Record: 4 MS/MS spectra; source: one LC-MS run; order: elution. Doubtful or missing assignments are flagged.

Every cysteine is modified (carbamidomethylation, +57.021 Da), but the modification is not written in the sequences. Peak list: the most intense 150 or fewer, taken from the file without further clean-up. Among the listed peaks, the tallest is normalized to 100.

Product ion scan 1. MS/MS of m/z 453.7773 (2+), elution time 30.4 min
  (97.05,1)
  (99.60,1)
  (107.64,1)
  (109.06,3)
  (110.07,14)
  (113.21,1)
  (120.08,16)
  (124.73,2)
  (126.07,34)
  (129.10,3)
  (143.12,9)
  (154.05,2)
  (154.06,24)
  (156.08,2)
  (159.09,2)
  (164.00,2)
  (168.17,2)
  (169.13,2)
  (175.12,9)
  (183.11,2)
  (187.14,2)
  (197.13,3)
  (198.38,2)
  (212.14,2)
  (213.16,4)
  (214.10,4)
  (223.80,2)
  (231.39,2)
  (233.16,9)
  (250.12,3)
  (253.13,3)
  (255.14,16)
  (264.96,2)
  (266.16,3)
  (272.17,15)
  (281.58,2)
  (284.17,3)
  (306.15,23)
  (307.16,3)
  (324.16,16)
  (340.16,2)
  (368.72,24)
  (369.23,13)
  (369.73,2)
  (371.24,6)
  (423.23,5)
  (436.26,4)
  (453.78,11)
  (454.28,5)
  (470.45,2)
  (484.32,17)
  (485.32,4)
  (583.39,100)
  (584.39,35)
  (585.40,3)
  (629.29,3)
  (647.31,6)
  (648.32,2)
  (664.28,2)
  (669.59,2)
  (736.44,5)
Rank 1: GIH(ox)VLVPR
Reliability: probable
Modifications: oxidation on H3
Formula: C41H71N13O10
Error: -5.1 ppm
Organism: Flavobacterium johnsoniae
Peak annotations: y1 = 175.12, y2 = 272.17, y3 = 371.24, y4 = 484.32, y5 = 583.39, y6 = 736.44, y6^2 = 368.72, b3 = 324.16, b4 = 423.23, y2-NH3 = 255.14, b3-H2O = 306.15, a2 = 143.12, prec^2 = 453.78, internal VP-CO = 169.13, internal VP = 197.13, internal VL = 213.16, internal H(ox)V = 253.13, imm. H = 110.07, b3-H2O M+1 = 307.16, y6^2 M+1 = 369.23, y6^2 M+2 = 369.73, prec^2 M+1 = 454.28, y4 M+1 = 485.32, y5 M+1 = 584.39, y5 M+2 = 585.40

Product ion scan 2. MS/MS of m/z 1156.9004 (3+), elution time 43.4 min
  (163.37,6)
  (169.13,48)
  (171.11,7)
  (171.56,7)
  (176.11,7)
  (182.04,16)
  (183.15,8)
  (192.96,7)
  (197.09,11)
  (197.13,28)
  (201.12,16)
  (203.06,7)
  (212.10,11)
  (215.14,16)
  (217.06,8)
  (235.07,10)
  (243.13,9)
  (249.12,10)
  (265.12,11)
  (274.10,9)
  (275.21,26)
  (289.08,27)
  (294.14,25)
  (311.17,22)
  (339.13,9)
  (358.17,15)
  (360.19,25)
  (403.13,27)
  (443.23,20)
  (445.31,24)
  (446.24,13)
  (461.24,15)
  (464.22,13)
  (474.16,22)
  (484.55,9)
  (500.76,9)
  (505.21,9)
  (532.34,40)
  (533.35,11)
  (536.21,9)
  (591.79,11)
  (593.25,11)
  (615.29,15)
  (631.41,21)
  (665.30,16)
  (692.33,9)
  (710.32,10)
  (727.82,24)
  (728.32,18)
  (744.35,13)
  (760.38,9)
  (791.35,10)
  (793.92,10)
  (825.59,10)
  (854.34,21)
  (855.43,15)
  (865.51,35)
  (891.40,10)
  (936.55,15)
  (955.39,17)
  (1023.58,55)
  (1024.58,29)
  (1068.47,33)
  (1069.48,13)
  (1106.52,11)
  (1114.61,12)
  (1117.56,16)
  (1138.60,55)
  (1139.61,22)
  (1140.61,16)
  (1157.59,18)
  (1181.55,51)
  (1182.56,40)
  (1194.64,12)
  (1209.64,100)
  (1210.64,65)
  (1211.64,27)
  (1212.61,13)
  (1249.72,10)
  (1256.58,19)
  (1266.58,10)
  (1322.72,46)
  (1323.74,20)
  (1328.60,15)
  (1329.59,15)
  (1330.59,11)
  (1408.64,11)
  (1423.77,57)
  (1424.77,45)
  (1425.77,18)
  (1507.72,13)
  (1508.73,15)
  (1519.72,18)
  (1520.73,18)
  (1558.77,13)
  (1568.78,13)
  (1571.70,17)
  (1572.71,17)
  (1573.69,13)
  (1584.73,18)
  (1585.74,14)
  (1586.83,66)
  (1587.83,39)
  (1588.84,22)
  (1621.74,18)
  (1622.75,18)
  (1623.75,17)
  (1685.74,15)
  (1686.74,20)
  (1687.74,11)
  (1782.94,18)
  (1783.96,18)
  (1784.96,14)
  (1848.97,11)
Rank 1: unknown

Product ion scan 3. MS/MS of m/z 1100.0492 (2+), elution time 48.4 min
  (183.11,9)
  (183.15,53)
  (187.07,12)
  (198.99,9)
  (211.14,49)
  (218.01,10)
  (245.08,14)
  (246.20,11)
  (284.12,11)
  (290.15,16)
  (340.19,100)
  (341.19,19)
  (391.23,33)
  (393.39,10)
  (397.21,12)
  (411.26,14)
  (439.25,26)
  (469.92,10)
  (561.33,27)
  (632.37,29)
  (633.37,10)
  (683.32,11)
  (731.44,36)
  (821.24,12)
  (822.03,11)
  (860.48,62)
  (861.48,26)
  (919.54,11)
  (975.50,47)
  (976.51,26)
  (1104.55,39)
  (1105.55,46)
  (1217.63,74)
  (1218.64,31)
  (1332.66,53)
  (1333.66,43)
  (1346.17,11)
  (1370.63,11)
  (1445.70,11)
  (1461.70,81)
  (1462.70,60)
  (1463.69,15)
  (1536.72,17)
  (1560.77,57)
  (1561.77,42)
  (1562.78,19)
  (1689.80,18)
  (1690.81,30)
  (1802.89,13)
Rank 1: GELPLEVEDLEDEVAGLSTR(me2)
Reliability: probable
Modifications: dimethylation on R20
Formula: C94H155N23O37
Error: -5.3 ppm
Organism: Flavobacterium johnsoniae
Peak annotations: y3 = 391.23, y5 = 561.33, y6 = 632.37, y7 = 731.44, y8 = 860.48, y9 = 975.50, y10 = 1104.55, y11 = 1217.63, y12 = 1332.66, y13 = 1461.70, y14 = 1560.77, y15 = 1689.80, y16 = 1802.89, b2 = 187.07, b4 = 397.21, internal LP-CO = 183.15, internal LP = 211.14, internal ED = 245.08, internal ELP = 340.19, internal PLEV = 439.25, internal PLEVED = 683.32, internal ELP M+1 = 341.19, y6 M+1 = 633.37, y8 M+1 = 861.48, y9 M+1 = 976.51, y10 M+1 = 1105.55, y11 M+1 = 1218.64, y12 M+1 = 1333.66, y13 M+1 = 1462.70, y14 M+1 = 1561.77, y14 M+2 = 1562.78, y15 M+1 = 1690.81

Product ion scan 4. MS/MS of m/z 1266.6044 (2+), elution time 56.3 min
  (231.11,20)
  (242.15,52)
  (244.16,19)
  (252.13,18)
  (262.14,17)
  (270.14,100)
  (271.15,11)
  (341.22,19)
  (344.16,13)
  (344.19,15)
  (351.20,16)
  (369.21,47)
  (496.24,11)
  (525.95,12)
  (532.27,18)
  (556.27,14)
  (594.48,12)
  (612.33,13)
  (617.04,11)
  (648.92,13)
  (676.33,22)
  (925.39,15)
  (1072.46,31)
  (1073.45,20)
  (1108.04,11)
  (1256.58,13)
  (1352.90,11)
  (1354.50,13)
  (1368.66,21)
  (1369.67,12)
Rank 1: (ac)-NLVYTTIDSLNAIFNEGEYADK
Reliability: possible
Peak annotations: y2 = 262.14, y4 = 496.24, y8 = 925.39, y9 = 1072.46, y11 = 1256.58, b2 = 270.14, b3 = 369.21, b4 = 532.27, b2-H2O = 252.13, b3-H2O = 351.20, a2 = 242.15, a3 = 341.22, b2 M+1 = 271.15, y9 M+1 = 1073.45

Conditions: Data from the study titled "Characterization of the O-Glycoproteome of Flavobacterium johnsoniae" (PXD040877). The sample material stems from Flavobacterium johnsoniae UW101. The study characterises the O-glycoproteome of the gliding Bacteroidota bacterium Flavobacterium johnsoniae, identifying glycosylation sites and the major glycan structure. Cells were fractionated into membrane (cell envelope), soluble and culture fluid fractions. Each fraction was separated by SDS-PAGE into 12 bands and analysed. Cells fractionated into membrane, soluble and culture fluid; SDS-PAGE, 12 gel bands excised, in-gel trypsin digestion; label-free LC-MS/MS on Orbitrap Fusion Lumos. Enzymatic digestion was performed using trypsin. MS instrument: Orbitrap Fusion Lumos.